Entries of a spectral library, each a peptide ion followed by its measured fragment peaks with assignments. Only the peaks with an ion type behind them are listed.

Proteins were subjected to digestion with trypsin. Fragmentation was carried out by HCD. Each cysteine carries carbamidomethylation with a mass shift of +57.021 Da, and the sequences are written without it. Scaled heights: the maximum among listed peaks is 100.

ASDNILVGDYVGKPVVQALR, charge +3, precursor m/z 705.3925
141.065 -> 6.5 [b2-H2O]
159.076 -> 7.6 [b2]
175.119 -> 6.8 [y1]
185.165 -> 7.3 [internal LV-CO]
186.123 -> 14.6 [internal GK]
200.139 -> 2.8 [internal NI-CO]
213.159 -> 2.7 [internal LV]
228.135 -> 6.8 [internal NI]
230.077 -> 9.5 [internal DN]
235.143 -> 3.5 [internal YV-CO]
256.092 -> 6.1 [b3-H2O]
263.139 -> 3.7 [internal YV]
272.124 -> 5.7 [internal VGD]
274.103 -> 2.7 [b3]
317.108 -> 7.5 [internal SDN]
336.117 -> 13.3 [internal GDY]
343.162 -> 6.8 [internal DNI]
371.120 -> 2.8 [b4-NH3]
385.208 -> 2.5 [internal LVGD]
388.144 -> 16.4 [b4]
391.750 -> 2.9 [y7++]
435.187 -> 14.8 [internal VGDY]
473.234 -> 7.8 [a5]
484.202 -> 11.3 [b5-NH3]
487.296 -> 3.2 [y4]
501.229 -> 13.2 [b5]
586.366 -> 5.8 [y5]
615.375 -> 7.0 [y11++]
701.395 -> 27.2 [y13++]
750.927 -> 23.6 [y14++]
751.435 -> 24.9 [y14++ isotope]
782.488 -> 100.0 [y7]
807.475 -> 29.8 [y15++]
807.973 -> 43.2 [y15++ isotope]
864.010 -> 3.3 [y16++]
864.514 -> 6.8 [y16++ isotope]
910.583 -> 7.8 [y8]
967.604 -> 55.3 [y9]
1066.672 -> 9.2 [y10]
1229.734 -> 6.9 [y11]
1401.785 -> 9.7 [y13]
1402.797 -> 11.8 [y13 isotope]
Confidence in the match: 99%

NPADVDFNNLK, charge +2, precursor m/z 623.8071
141.102 -> 21.0 [internal PA-CO]
147.113 -> 27.9 [y1]
169.096 -> 15.7 [internal PA]
184.108 -> 19.1 [a2]
195.076 -> 42.6 [b2-NH3]
212.103 -> 53.7 [b2]
260.196 -> 8.0 [y2]
262.117 -> 8.0 [internal FN]
265.129 -> 9.4 [b3-H2O]
266.112 -> 38.9 [b3-NH3]
283.140 -> 14.7 [b3]
284.124 -> 34.1 [internal PAD]
374.240 -> 17.5 [y3]
381.141 -> 8.3 [b4-NH3]
398.167 -> 19.6 [b4]
480.208 -> 6.9 [b5-NH3]
488.282 -> 22.9 [y4]
566.783 -> 30.7 [y10++]
635.349 -> 56.7 [y5]
732.360 -> 7.6 [y6-H2O]
733.354 -> 6.7 [y6-NH3]
750.376 -> 100.0 [y6]
849.442 -> 48.2 [y7]
947.445 -> 9.4 [y8-NH3]
964.469 -> 91.0 [y8]
1035.508 -> 51.2 [y9]
Confidence in the match: 99%